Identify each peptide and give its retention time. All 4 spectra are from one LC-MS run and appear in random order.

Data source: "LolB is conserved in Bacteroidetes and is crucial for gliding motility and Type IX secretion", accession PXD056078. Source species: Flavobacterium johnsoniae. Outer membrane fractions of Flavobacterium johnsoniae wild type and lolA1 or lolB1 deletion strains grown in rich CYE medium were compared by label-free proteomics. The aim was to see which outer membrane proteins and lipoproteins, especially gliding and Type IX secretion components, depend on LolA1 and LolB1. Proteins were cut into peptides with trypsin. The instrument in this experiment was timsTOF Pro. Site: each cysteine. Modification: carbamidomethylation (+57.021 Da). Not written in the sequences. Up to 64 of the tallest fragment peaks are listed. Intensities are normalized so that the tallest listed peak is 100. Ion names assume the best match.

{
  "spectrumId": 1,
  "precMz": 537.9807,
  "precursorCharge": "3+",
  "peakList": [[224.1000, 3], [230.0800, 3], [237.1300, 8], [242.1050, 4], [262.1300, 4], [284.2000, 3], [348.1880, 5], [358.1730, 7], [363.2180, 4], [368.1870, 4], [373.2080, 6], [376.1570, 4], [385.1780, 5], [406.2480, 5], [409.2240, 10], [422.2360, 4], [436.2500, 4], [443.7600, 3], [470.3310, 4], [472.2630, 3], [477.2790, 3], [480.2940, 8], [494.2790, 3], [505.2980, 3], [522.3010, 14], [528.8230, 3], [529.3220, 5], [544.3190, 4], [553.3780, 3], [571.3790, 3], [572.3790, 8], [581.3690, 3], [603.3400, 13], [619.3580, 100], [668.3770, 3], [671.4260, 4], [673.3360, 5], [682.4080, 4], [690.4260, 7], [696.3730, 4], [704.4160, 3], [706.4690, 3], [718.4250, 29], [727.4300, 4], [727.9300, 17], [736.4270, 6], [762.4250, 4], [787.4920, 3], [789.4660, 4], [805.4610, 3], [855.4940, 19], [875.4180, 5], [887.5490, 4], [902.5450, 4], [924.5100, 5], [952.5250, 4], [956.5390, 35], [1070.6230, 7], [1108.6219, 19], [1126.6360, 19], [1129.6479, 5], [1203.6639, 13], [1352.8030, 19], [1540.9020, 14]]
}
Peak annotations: 522.3010 y4, 619.3580 y5, 718.4250 y6, 855.4940 y7, 956.5390 y8, 1126.6360 y10, 1352.8030 y12, 727.4300 y13^2+, 1540.9020 y14, 373.2080 b4, 1108.6219 y10-H2O, 762.4250 y14-NH3^2+
Call: ASTLIGLTHVPAYIR [high]
RT (min): 41.1

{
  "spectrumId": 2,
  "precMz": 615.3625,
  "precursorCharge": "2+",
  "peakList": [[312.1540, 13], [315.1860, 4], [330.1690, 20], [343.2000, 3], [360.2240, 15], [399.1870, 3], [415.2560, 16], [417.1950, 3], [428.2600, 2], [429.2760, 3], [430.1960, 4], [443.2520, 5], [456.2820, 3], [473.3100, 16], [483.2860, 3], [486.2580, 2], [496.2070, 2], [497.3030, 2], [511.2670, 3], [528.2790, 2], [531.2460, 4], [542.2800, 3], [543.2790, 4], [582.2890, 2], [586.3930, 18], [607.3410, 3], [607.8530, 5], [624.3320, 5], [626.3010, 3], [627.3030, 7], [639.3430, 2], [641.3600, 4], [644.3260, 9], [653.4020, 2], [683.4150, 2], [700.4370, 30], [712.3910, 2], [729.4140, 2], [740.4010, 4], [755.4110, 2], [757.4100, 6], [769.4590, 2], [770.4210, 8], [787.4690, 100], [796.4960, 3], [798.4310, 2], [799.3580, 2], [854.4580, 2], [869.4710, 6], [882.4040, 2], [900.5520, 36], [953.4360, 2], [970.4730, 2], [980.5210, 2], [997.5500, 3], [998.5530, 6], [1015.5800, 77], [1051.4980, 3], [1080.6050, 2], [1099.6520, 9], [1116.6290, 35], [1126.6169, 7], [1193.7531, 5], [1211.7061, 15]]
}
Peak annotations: 360.2240 y3, 473.3100 y4, 586.3930 y5, 700.4370 y6, 787.4690 y7, 900.5520 y8, 1015.5800 y9, 1116.6290 y10, 330.1690 b3, 443.2520 b4, 644.3260 b6, 757.4100 b7, 343.2000 y3-NH3, 456.2820 y4-NH3, 683.4150 y6-NH3, 769.4590 y7-H2O, 998.5530 y9-NH3, 312.1540 b3-H2O, 627.3030 b6-NH3, 415.2560 a4, 729.4140 a7, 430.1960 internal-DISN
Call: LTDISNIINVK [high]
RT (min): 40.6

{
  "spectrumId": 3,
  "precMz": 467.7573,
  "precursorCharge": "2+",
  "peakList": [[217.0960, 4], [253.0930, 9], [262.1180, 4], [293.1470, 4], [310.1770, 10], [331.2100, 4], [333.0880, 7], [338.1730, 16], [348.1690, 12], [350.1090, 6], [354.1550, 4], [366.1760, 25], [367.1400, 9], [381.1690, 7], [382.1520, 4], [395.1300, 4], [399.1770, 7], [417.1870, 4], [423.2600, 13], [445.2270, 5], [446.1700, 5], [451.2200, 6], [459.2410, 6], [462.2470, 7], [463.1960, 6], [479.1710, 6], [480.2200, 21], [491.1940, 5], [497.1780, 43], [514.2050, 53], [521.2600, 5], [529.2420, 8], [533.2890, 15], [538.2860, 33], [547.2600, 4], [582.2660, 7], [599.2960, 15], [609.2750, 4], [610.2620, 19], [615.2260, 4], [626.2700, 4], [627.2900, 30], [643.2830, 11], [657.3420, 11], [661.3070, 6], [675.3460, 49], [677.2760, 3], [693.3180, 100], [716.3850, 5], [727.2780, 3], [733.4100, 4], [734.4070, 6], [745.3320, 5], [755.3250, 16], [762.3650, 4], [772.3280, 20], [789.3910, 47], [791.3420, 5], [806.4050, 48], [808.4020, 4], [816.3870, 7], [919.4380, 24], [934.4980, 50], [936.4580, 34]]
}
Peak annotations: 331.2100 y3, 462.2470 y4, 533.2890 y5, 693.3180 y6, 806.4050 y7, 661.3070 b6, 445.2270 y4-NH3, 459.2410 parent-NH3^2+, 934.4980 parent
Call: KICAMGVR [fairly high]
Probably mixed in: FNHDIYK, charge 2, m/z 468.73; its peaks: 262.1180 b2, 310.1770 y2, 399.1770 b3, 423.2600 y3, 514.2050 b4, 538.2860 y4, 627.2900 b5, 675.3460 y5, 789.3910 y6
RT (min): 14.7

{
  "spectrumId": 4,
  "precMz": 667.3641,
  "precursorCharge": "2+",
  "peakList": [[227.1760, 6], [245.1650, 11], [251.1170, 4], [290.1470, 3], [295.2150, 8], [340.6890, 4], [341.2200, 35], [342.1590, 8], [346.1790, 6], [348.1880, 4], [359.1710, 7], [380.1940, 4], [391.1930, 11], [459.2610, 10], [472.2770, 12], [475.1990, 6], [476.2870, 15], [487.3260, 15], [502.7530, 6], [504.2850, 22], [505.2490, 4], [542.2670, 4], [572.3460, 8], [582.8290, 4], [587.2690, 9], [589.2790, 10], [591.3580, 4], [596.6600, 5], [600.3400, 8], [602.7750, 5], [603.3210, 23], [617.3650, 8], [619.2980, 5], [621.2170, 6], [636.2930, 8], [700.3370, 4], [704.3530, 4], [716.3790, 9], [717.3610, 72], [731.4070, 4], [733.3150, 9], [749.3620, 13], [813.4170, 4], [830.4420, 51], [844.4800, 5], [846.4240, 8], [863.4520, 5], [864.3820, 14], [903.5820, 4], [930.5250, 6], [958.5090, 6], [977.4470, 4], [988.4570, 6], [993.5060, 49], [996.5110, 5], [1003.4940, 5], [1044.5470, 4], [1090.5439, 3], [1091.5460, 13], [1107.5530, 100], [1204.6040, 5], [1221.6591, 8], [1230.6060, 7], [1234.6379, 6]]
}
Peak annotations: 472.2770 y4, 603.3210 y5, 717.3610 y6, 830.4420 y7, 993.5060 y8, 1107.5530 y9, 227.1760 b2, 341.2200 b3, 504.2850 b4, 617.3650 b5, 731.4070 b6, 1090.5439 b9, 700.3370 y6-NH3, 813.4170 y7-NH3, 600.3400 b5-NH3, 958.5090 b8-NH3, 476.2870 a4
Call: LLNYLNMLDPK [high]
RT (min): 49.2